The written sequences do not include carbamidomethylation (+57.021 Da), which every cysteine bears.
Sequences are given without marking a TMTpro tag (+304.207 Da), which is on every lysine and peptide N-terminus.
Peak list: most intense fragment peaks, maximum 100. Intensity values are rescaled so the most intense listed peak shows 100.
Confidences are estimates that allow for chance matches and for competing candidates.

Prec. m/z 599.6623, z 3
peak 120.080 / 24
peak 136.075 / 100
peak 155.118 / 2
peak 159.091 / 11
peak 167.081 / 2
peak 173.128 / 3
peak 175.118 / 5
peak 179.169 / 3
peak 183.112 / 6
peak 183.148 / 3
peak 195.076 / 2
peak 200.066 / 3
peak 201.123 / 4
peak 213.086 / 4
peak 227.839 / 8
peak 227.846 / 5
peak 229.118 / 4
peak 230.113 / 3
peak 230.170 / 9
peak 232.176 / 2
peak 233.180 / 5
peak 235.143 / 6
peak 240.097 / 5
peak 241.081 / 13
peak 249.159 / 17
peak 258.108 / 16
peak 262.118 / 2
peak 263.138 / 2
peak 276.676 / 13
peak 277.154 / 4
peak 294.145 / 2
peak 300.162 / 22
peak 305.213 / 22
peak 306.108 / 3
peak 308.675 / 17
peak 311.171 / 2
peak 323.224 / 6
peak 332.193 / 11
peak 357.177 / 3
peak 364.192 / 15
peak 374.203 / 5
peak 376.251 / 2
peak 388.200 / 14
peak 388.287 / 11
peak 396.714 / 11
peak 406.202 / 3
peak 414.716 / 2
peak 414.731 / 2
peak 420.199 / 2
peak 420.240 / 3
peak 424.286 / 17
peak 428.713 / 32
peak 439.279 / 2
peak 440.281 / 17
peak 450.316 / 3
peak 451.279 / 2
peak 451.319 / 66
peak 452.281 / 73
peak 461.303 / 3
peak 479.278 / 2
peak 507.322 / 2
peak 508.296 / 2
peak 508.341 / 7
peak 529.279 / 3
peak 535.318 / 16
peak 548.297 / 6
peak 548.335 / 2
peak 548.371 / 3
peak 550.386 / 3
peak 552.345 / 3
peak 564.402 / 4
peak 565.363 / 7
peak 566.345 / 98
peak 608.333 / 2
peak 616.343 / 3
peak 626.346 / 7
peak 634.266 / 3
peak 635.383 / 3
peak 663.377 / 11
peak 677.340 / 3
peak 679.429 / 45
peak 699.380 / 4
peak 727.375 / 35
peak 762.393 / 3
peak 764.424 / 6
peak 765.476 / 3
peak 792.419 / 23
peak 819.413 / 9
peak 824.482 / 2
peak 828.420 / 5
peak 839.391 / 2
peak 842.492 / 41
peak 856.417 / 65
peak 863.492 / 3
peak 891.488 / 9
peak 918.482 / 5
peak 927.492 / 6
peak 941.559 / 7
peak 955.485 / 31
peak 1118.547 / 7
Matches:
1. FM[+15.9949]QEVYLDK | 99%
Calculated monoisotopic mass: 1795.9676 Da | Mass error: -1.4 ppm | Share of listed intensity explained: 66% | Backbone bonds with an ion: 7 of 8 | Observed mass: 1795.965 Da
Fragment assignments:
mz,ion
120.080,imm. F
136.075,imm. Y
201.123,EV-CO internal
229.118,EV internal
230.113,QE-CO internal
235.143,VY-CO internal
240.097,QE-H2O internal
249.159,YL-CO internal
258.108,QE internal
263.138,VY internal
277.154,YL internal
305.213,whole tag
357.177,QEV internal
424.286,a1+
451.319,y1+
452.281,b1+
535.318,b2-CH4SO+
548.335,y2-H2O+
566.345,y2+
663.377,b3-CH4SO+
679.429,y3+
699.380,a3+
727.375,b3+
792.419,b4-CH4SO+
824.482,y4-H2O+
828.420,a4+
839.391,b4-NH3+
842.492,y4+
856.417,b4+
891.488,b5-CH4SO+
927.492,a5+
941.559,y5+
955.485,b5+
1118.547,b6+

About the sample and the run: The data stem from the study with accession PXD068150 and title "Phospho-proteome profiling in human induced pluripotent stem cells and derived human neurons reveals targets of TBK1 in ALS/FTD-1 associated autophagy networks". Derived from Homo sapiens. Sample conditions: method: TMTpro 18-plex, Orbitrap HCD MS2. Protein cleavage by trypsin. The technique used to fragment the peptides was HCD.